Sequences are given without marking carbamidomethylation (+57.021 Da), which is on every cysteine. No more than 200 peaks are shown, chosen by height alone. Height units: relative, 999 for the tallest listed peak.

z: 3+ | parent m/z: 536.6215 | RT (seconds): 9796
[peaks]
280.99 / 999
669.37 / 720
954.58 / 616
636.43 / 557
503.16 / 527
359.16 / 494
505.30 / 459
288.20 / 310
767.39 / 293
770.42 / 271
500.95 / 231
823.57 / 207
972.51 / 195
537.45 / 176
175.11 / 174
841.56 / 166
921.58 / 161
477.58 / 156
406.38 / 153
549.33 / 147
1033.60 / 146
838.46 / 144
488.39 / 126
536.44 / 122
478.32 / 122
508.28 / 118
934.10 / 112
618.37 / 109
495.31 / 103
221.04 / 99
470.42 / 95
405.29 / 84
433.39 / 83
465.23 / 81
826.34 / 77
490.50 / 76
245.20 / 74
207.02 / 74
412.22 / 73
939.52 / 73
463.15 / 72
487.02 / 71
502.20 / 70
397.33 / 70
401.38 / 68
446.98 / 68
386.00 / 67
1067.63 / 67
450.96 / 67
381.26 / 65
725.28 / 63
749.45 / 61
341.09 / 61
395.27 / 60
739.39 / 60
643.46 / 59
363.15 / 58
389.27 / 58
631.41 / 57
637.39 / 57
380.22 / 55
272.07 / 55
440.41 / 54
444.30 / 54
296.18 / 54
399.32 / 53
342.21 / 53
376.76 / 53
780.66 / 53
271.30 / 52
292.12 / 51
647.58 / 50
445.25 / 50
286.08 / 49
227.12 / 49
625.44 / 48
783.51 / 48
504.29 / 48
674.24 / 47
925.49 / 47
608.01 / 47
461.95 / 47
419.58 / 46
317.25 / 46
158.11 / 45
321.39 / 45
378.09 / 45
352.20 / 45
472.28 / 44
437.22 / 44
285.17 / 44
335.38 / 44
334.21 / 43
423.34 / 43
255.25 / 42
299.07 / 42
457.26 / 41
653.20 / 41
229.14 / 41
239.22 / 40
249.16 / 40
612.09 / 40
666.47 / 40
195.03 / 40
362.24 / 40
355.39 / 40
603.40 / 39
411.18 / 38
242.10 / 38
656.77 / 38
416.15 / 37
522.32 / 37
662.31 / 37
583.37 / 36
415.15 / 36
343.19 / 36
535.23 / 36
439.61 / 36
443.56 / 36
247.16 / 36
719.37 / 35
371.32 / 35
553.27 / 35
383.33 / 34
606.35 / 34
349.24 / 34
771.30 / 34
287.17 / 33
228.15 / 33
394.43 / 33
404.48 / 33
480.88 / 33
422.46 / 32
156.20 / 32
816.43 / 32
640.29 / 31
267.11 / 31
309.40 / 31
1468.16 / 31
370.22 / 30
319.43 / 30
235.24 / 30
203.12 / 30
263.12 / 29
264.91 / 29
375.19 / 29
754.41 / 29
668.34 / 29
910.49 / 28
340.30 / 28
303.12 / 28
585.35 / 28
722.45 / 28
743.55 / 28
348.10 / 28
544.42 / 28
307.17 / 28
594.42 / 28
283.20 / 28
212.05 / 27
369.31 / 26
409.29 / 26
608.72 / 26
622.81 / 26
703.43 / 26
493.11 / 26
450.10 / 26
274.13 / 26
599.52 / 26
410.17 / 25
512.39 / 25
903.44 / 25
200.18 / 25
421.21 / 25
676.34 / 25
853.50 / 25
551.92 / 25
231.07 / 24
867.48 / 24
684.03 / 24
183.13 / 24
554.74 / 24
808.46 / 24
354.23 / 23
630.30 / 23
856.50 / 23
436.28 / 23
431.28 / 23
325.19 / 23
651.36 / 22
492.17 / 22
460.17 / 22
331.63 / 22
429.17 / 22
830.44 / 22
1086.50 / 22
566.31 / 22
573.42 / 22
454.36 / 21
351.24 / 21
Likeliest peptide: THGNLIMATFYALR, probability 99%
Modified residues: none
Mass error: +8.5 ppm
Matched intensity: 33%
Backbone bonds with an ion: 10 of 13
Precursor neutral mass: 1606.843 Da
Stretches of unproven order: H2-G3, N4-I6
Interpreted peaks: y1 = 175.11, b2-H2O = 221.04, y2 = 288.20, b3 = 296.18, y3 = 359.16, b9++ = 470.42, a5 = 495.31, y13+++ = 503.16, b5-H2O or y4-NH3 = 505.30, y4 = 522.32, b6-H2O = 618.37, b6 = 636.43, b6 iso1 = 637.39, y5 = 669.37, b7 = 767.39, y6 = 770.42, y6 iso1 = 771.30, b8 = 838.46, y7 = 841.56, b9 = 939.52, y8 = 972.51, b10 = 1086.50

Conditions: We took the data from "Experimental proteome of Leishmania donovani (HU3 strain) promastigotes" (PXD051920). Taxon: Leishmania donovani. Mid-log promastigotes lysed in SDS/urea buffer; S-Trap trypsin digestion or short-run SDS-PAGE in-gel digestion with trypsin or chymotrypsin; C18 desalting; nanoLC (180 min gradient, C18) on LTQ-Orbitrap Velos Pro, top-20 DDA with dynamic exclusion. Sample details: strain: HU3; material: promastigote cells; time: mid-logarithmic growth phase; medium: RPMI with 10% fetal bovine serum and hemin. Digestion: trypsin. Data acquired on LTQ Orbitrap Velos. Fragments were measured at unit resolution, so match them within 0.5 m/z.